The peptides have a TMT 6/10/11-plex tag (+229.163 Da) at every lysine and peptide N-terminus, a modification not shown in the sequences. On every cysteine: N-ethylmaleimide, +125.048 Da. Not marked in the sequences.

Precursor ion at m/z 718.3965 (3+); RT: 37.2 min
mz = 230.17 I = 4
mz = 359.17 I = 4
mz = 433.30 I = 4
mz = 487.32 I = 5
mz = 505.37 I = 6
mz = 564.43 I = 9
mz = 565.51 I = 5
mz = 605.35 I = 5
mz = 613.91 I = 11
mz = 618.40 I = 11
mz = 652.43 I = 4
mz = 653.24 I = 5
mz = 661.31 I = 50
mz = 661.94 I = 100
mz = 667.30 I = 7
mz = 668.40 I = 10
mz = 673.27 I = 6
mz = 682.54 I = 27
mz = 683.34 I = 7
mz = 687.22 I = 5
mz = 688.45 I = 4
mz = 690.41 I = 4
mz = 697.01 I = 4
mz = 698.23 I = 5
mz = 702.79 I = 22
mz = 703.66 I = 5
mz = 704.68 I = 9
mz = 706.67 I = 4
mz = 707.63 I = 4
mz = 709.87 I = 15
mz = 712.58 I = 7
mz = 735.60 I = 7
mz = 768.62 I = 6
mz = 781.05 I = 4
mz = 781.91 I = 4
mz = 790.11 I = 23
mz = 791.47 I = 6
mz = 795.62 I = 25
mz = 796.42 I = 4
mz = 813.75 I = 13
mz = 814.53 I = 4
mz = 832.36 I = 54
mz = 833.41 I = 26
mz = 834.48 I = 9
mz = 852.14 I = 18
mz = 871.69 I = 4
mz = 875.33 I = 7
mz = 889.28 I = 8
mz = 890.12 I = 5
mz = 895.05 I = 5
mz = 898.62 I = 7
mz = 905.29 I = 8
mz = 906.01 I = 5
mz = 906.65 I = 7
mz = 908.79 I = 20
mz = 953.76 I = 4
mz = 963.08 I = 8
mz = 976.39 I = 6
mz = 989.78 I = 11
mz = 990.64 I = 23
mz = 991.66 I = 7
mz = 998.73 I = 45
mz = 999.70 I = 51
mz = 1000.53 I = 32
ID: EQMVDSSKPELLYR - firm, 99%
Theoretical neutral mass: 2152.1604 Da; Precursor error: +3.4 ppm; Matched intensity: 33%; Backbone bonds with an ion: 8 of 13; Source protein: Alpha-1,3-mannosyl-glycoprotein 2-beta-N-acetylglucosaminyltransferase (Mgat1, P27808); Residues: 249-262; Neutral mass: 2152.168 Da
Identified fragments:
mz = 230.17 I = 4 id = none
mz = 359.17 I = 4 id = b1
mz = 433.30 I = 4 id = y3-H2O
mz = 487.32 I = 5 id = b2
mz = 505.37 I = 6 id = none
mz = 564.43 I = 9 id = y4
mz = 565.51 I = 5 id = none
mz = 605.35 I = 5 id = none
mz = 613.91 I = 11 id = none
mz = 618.40 I = 11 id = b3
mz = 652.43 I = 4 id = none
mz = 653.24 I = 5 id = none
mz = 661.31 I = 50 id = y9++
mz = 661.94 I = 100 id = none
mz = 667.30 I = 7 id = none
mz = 668.40 I = 10 id = none
mz = 673.27 I = 6 id = none
mz = 682.54 I = 27 id = b8++
mz = 683.34 I = 7 id = none
mz = 687.22 I = 5 id = none
mz = 688.45 I = 4 id = none
mz = 690.41 I = 4 id = none
mz = 697.01 I = 4 id = none
mz = 698.23 I = 5 id = none
mz = 702.79 I = 22 id = none
mz = 703.66 I = 5 id = none
mz = 704.68 I = 9 id = none
mz = 706.67 I = 4 id = none
mz = 707.63 I = 4 id = none
mz = 709.87 I = 15 id = y10-H2O++
mz = 712.58 I = 7 id = none
mz = 735.60 I = 7 id = none
mz = 768.62 I = 6 id = y11++
mz = 781.05 I = 4 id = none
mz = 781.91 I = 4 id = none
mz = 790.11 I = 23 id = none
mz = 791.47 I = 6 id = none
mz = 795.62 I = 25 id = b10++
mz = 796.42 I = 4 id = none
mz = 813.75 I = 13 id = none
mz = 814.53 I = 4 id = none
mz = 832.36 I = 54 id = b5
mz = 833.41 I = 26 id = b5 M+1
mz = 834.48 I = 9 id = none
mz = 852.14 I = 18 id = b11++
mz = 871.69 I = 4 id = none
mz = 875.33 I = 7 id = none
mz = 889.28 I = 8 id = none
mz = 890.12 I = 5 id = none
mz = 895.05 I = 5 id = none
mz = 898.62 I = 7 id = none
mz = 905.29 I = 8 id = none
mz = 906.01 I = 5 id = none
mz = 906.65 I = 7 id = none
mz = 908.79 I = 20 id = b12++
mz = 953.76 I = 4 id = none
mz = 963.08 I = 8 id = none
mz = 976.39 I = 6 id = none
mz = 989.78 I = 11 id = none
mz = 990.64 I = 23 id = none
mz = 991.66 I = 7 id = none
mz = 998.73 I = 45 id = none
mz = 999.70 I = 51 id = none
mz = 1000.53 I = 32 id = none

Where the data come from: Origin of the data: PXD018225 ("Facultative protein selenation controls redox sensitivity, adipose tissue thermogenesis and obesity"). The sample was prepared from Mus musculus. The protease here was trypsin. Mass spectrometer LTQ Orbitrap Velos, fragmentation CID. Expect fragment mass errors of up to 0.5 m/z.